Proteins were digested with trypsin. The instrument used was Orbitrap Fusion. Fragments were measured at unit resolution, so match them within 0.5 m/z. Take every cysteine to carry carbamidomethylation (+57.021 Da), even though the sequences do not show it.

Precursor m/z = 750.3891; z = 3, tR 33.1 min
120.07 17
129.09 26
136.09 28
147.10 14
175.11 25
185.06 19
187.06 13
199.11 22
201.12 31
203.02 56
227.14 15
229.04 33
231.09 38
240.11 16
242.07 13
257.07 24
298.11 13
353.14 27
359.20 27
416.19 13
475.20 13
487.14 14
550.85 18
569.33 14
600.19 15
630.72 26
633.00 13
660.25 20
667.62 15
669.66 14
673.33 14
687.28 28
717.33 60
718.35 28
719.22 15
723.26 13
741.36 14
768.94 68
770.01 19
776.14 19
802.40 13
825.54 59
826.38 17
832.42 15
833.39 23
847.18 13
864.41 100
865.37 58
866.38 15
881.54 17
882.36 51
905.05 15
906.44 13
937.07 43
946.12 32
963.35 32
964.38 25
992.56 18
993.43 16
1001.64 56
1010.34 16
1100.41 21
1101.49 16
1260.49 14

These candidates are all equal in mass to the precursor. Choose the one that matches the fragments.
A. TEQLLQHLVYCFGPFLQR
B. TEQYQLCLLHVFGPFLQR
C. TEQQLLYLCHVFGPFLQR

Answer C: TEQQLLYLCHVFGPFLQR.

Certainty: 0.99
What each peak is: y1 at 175.11, y3 at 416.19, y5 at 660.25, y6 at 717.33, y7 at 864.41, y8 at 963.35, y10 at 1260.49, y10++ at 630.72, y11++ at 687.28, y12++ at 768.94, y13++ at 825.54, y14++ at 882.36, y15++ at 946.12, y16++ at 1010.34, b2 at 231.09, b4 at 487.14, b5 at 600.19, a2 at 203.02, b3 or y6++ at 359.20, y9++ or y13+++ at 550.85, immonium F at 120.07, immonium Y at 136.09, y6 iso1 at 718.35, y7 iso1 at 865.37, y8 iso1 at 964.38